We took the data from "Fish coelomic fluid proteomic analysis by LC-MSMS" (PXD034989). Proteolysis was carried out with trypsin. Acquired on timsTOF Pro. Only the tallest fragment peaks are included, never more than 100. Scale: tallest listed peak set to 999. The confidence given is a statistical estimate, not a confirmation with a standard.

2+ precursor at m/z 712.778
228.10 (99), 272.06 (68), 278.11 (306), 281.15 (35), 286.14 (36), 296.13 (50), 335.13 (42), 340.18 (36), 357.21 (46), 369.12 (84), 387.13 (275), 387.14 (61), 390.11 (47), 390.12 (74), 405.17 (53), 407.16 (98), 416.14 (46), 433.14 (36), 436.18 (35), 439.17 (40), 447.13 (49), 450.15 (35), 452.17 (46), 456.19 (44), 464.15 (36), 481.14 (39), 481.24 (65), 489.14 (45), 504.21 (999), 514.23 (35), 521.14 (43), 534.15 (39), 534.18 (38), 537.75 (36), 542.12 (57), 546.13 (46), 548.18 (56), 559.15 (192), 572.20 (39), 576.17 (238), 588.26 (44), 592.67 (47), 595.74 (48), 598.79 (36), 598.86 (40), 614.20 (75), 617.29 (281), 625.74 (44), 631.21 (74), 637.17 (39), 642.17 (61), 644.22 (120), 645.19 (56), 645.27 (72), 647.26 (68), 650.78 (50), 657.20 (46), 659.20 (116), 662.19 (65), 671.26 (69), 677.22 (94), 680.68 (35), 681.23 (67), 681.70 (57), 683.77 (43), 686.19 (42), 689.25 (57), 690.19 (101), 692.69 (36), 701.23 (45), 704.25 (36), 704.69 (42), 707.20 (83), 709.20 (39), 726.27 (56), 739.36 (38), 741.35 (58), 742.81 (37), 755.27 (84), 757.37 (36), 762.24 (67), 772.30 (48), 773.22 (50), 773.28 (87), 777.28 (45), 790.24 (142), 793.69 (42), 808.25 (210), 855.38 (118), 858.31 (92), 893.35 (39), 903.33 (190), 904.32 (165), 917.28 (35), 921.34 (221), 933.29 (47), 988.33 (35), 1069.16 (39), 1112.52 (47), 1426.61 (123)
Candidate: C(+57.02)NDGEMTLPEC(+57.02)V (confidence 99%)
Modifications: carbamidomethylation on C1 and carbamidomethylation on C11; Calculated monoisotopic mass: 1423.5418 Da; Bonds covered: 8 of 11; Protein: Complement receptor type 2-like (LOC113039896, A0A6P6J1A7); Location: 376-387; Precursor neutral mass: 1423.541 Da; Residues the ladder does not order: C1-D3, C11-V12
Peaks accounted for: 278.11 y2+, 407.16 y3+, 504.21 y4+, 617.29 y5+, 390.11 b3+, 447.13 b4+, 576.17 b5+, 707.20 b6+, 808.25 b7+, 921.34 b8+, 559.15 b5-NH3+, 690.19 b6-NH3+, 790.24 b7-H2O+, 903.33 b8-H2O+, 904.32 b8-NH3+, 893.35 a8+, 704.25 precursor-NH3++, 340.18 int. LPE, 369.12 int. PEC(+57.02)-H2O, 387.13 int. PEC(+57.02), 416.14 int. NDGE, 433.14 int. DGEM